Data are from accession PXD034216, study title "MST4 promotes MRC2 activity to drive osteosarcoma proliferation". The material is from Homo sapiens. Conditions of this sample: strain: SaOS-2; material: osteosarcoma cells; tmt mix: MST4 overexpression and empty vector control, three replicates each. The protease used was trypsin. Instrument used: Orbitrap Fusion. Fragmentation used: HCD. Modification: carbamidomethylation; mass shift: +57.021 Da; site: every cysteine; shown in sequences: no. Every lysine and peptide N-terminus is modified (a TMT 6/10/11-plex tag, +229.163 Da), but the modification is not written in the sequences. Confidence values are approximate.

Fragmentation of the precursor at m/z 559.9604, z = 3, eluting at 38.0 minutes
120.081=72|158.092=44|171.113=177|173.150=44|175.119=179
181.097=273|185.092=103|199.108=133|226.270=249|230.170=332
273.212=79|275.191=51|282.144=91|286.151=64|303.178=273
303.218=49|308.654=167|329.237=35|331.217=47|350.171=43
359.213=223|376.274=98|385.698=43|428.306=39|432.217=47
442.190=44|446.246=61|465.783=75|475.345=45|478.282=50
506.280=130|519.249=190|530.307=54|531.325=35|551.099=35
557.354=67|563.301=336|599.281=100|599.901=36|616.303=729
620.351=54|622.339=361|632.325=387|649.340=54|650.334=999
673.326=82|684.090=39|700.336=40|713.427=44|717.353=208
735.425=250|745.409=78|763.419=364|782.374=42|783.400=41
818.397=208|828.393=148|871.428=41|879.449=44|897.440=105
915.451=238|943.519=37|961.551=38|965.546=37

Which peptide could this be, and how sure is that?
EFGSLPTTPSEQR
Posterior probability: 99%

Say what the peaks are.
imm F = 120.081 | y1-NH3 = 158.092 | PT-CO internal = 171.113 | y1 = 175.119 | PT-H2O internal = 181.097 | PS internal = 185.092 | PT internal = 199.108 | intact tag = 230.170 | y2-NH3 = 286.151 | y2 = 303.178 | y5^2+ = 308.654 | a1 = 331.217 | y6-H2O^2+ = 350.171 | b1 = 359.213 | y3 = 432.217 | PSEQ internal = 442.190 | a2 = 478.282 | b2 = 506.280 | y4 = 519.249 | b3 = 563.301 | y5-NH3 = 599.281 | y5 = 616.303 | a4 = 622.339 | b4-H2O = 632.325 | b4 = 650.334 | y6-NH3 = 700.336 | y6 = 717.353 | a5 = 735.425 | b5-H2O = 745.409 | b5 = 763.419 | y7 = 818.397 | y8-H2O = 897.440 | y8 = 915.451 | b7-H2O = 943.519

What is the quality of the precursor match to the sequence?
Calculation gives m/z 559.9597, hence an error of +1.3 ppm.